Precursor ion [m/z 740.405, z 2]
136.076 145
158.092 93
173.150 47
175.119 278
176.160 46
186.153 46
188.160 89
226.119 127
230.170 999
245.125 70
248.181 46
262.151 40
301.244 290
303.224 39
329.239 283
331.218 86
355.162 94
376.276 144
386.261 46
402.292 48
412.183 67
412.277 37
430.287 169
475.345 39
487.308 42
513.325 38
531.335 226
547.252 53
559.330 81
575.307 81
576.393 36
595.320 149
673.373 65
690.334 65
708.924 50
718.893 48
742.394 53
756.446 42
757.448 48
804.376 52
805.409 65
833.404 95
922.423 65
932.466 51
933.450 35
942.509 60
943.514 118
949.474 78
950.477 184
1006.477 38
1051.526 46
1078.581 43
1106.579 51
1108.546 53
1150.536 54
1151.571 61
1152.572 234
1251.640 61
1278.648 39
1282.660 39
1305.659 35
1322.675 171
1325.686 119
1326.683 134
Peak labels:
175.119 y1 +R
262.151 y2 +S
595.320 y5 +GYI
949.474 y8 +PQE
1151.571 y10 +TT
329.239 b1 +(+229.16)-V
430.287 b2 +T
531.335 b3 +T
756.446 b5 +PQ
942.509 b7 +EG
158.092 y1-NH3
245.125 y2-NH3
412.277 b2-H2O
513.325 b3-H2O
301.244 a1
402.292 a2
355.162 internal PQE
412.183 internal PQEG
136.076 Y immonium
230.170 whole tag
Candidate sequences: {"(+229.16)-VTTPQEGYISR": "very high"}
Chemical formula: C62[13C]4H107N16[15N]O21
Monoisotopic mass: 1478.7932 Da
Cleavages seen: 8 of 10
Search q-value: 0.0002
From protein: Protein MON2 homolog (Mon2, D3ZCG3)
Location: 1593-1603
Taxon: Rattus norvegicus

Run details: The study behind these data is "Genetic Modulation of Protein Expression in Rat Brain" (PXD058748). Organism(s): Rattus norvegicus. Proteolysis: trypsin. Recorded with HCD fragmentation (instrument: Orbitrap Fusion).